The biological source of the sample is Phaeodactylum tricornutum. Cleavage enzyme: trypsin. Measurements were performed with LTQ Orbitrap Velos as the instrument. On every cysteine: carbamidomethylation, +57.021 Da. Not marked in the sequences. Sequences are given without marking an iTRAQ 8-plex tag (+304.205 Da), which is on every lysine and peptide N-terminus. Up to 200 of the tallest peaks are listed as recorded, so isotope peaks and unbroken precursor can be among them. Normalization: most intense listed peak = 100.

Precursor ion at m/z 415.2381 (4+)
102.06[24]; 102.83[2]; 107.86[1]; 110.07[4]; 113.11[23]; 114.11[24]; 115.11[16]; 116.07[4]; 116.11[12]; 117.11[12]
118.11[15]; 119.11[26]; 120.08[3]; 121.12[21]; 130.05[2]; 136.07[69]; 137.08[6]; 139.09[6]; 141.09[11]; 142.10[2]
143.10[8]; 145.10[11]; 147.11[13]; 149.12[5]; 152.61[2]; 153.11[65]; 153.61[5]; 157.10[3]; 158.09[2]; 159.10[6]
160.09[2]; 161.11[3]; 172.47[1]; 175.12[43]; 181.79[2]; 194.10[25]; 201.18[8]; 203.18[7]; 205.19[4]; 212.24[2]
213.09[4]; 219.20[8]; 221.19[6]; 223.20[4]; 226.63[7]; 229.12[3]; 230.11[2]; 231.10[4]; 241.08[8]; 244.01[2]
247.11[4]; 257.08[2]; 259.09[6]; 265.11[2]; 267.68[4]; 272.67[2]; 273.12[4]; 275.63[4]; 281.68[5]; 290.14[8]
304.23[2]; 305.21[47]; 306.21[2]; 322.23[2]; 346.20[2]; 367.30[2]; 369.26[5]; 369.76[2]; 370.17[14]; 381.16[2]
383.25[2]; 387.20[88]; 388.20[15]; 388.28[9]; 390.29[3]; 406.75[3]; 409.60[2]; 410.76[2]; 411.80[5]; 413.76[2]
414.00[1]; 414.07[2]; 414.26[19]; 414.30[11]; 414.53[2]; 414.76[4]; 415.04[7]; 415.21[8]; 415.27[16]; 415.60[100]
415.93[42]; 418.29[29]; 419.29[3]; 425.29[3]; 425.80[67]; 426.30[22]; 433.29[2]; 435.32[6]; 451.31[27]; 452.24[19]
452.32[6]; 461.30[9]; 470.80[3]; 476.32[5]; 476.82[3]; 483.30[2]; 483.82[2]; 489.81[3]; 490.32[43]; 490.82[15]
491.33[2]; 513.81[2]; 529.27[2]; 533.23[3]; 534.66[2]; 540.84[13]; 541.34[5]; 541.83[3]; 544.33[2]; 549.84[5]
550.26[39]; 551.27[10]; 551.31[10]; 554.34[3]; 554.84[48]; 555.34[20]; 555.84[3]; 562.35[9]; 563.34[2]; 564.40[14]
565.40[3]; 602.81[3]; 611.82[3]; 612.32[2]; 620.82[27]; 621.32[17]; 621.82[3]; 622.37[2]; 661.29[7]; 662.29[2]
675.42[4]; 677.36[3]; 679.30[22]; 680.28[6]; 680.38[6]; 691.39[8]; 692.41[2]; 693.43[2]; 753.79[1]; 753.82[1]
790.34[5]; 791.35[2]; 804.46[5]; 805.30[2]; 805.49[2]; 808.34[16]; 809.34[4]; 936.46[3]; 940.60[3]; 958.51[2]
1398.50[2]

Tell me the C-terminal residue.
Arginine, written R.

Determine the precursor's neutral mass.
1656.923 Da, found by subtracting 1.00728 from the m/z and multiplying the difference by 4.

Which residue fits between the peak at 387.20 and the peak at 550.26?
Taking the difference yields 163.06, in agreement with tyrosine (Y), residue mass 163.06.

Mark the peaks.
175.12 y1
290.14 y2
387.20 y3
194.10 y3++
550.26 y4
275.63 y4++
679.30 y5
808.34 y6
620.82 y7++
418.29 b1
425.80 b2++
490.32 b3++
554.84 b4++
158.09 y1-NH3
273.12 y2-NH3
370.17 y3-NH3
533.23 y4-NH3
661.29 y5-H2O
790.34 y6-H2O
611.82 y7-H2O++
213.09 internal PD
231.10 internal EE-CO
241.08 internal EE-H2O
259.09 internal EE
562.35 internal KE
691.39 internal KEE
102.06 immonium E
136.07 immonium Y
305.21 whole tag
113.11 reporter
114.11 reporter
115.11 reporter
116.11 reporter
117.11 reporter
118.11 reporter
119.11 reporter
121.12 reporter
137.08 immonium Y isotope
306.21 whole tag isotope
388.20 y3 isotope
426.30 b2++ isotope
490.82 b3++ isotope
555.34 b4++ isotope
555.84 b4++ 2nd isotope
612.32 y7-H2O++ isotope
621.32 y7++ isotope
621.82 y7++ 2nd isotope
662.29 y5-H2O isotope
809.34 y6 isotope

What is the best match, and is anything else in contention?
IKEEYPDR, 99%

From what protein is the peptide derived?
Tubulin beta chain (PTTT1_LOCUS7008, A0A8J9X3H8), residues 133 to 140 (other genes whose proteins hold it: 1).

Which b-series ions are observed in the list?
b1, b2, b3 and b4.

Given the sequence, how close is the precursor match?
m/z calculated: 415.2397. Resulting error: -3.8 ppm.